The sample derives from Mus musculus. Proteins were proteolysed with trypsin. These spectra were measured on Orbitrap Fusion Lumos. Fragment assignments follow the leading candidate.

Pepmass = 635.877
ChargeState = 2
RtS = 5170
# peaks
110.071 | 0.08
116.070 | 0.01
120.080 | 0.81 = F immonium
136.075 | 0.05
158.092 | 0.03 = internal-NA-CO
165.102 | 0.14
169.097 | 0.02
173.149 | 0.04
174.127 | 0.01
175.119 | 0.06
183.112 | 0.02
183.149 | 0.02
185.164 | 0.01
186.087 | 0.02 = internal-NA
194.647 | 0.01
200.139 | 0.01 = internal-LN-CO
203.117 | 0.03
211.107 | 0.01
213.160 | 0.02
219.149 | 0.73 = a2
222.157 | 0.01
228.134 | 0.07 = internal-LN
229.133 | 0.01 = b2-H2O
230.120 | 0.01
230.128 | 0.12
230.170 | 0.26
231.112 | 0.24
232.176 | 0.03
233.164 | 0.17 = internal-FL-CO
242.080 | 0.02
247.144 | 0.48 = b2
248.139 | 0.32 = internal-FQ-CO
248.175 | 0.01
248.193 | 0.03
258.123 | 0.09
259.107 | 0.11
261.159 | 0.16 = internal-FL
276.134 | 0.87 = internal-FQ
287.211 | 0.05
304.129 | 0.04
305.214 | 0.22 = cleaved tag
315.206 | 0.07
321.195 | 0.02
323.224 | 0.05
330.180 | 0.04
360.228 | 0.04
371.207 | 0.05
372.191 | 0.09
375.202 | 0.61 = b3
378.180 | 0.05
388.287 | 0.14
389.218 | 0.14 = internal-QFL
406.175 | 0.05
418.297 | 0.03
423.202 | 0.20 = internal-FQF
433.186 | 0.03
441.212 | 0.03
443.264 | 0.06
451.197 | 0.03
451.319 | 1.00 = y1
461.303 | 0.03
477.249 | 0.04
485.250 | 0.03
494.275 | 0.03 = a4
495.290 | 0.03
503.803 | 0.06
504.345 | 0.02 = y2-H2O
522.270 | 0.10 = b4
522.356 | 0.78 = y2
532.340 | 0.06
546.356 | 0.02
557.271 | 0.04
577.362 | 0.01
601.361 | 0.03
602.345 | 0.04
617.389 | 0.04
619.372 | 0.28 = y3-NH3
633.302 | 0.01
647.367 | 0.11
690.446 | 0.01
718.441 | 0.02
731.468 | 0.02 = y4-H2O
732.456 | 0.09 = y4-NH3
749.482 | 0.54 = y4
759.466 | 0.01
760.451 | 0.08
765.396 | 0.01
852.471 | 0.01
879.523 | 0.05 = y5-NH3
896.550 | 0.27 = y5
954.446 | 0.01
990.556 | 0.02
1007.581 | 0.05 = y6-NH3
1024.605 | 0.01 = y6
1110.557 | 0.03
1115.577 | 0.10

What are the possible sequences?
VFQFLNAK(+304.21)
Estimated confidence: highly likely
Alternative assignments: none found

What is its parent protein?
Large ribosomal subunit protein eL24 (Rpl24, Q8BP67), residues 28 to 35.